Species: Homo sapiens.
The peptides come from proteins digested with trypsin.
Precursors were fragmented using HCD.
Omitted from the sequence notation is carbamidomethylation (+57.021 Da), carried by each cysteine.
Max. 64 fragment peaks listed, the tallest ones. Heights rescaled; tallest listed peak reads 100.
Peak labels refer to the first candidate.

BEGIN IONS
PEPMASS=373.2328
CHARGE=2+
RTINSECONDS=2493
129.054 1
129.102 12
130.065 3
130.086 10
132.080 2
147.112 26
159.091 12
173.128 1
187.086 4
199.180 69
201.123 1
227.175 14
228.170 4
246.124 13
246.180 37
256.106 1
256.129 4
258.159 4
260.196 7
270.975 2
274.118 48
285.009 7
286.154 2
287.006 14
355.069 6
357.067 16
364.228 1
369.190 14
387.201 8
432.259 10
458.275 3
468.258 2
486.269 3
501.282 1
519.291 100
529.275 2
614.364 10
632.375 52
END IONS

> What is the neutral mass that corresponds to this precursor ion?
It is 744.451 Da, since (m/z − 1.00728) × 2 gives that value.

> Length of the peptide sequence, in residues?
Residue count: 6.

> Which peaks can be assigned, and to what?
519.291 is y4; 199.180 is a2; 632.375 is y5; 274.118 is int(SW); 246.180 is y2; 147.112 is y1; 369.190 is int(LSW-H2O); 227.175 is b2; 246.124 is int(SW-CO); 159.091 is W immonium; 129.102 is y1-H2O; 614.364 is y5-H2O; 130.086 is y1-NH3; 432.259 is y3; 387.201 is int(LSW); 228.170 is y2-H2O; 258.159 is int(WV-CO); 486.269 is int(LSWV); 286.154 is int(WV); 364.228 is parent-H2O 2+; 173.128 is int(LS-CO); 201.123 is int(LS); 501.282 is y4-H2O; 256.106 is int(SW-H2O)

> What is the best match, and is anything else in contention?
LLSWVK
Probability: 99%

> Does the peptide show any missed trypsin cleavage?
No, none.

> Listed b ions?
b2.